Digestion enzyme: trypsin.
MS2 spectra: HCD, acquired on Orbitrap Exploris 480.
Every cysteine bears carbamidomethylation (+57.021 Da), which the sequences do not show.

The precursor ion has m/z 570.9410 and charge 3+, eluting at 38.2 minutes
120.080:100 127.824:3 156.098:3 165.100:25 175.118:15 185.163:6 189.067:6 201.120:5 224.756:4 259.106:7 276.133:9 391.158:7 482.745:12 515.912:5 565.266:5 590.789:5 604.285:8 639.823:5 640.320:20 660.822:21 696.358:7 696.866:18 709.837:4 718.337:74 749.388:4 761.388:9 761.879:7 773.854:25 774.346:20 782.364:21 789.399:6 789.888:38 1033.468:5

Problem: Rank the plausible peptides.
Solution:
- FQDLNEFREEIDR (0.99)

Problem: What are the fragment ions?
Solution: 120.080 immonium F | 718.337 y11²⁺ | 773.854 y12-NH3²⁺ | 782.364 y12²⁺ | 660.822 y10²⁺ | 175.118 y1 | 482.745 y7²⁺ | 276.133 b2 | 604.285 y9²⁺ | 391.158 b3 | 259.106 b2-NH3 | 1033.468 b8-NH3 | 565.266 precursor-NH3³⁺ | 709.837 y11-NH3²⁺

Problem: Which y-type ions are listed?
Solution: y1, y7, y9, y10, y11 and y12.